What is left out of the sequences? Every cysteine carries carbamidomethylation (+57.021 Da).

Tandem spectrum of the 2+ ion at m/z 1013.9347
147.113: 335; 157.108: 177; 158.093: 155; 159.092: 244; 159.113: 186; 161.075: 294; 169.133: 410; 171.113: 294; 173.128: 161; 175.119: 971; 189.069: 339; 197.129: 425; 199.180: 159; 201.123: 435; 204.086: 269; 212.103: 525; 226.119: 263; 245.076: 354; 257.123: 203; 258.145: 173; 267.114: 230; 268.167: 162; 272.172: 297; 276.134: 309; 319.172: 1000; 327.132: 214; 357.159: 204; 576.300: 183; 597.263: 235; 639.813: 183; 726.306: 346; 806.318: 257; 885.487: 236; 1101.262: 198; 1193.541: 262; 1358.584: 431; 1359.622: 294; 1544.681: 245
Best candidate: GMMYSVFQELDEYDSGR (prob. 90%)
Molecular formula: C87H127N21O31S2
Calculated mass: 2025.8448 Da
Mass error: +4.9 ppm
Share of listed intensity explained: 36%
Cleavages seen: 7 of 16
Stretches of unproven order: G1-M2, M3-Y4, S5-V6, F7-D11, Y13-D14, S15-G16
Assigned peaks: 175.119 = y1; 319.172 = y3; 597.263 = y5; 726.306 = y6; 1358.584 = y11; 1544.681 = y13; 189.069 = b2; 157.108 = y1-H2O; 158.093 = y1-NH3; 161.075 = a2

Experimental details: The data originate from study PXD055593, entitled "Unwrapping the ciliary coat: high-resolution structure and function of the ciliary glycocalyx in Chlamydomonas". The sample analysed here came from Chlamydomonas reinhardtii. Sample details: strain: M32; genotype: wild type; material: isolated cilia. The proteins were cleaved with trypsin. Fragmentation: HCD; instrument: Q Exactive HF.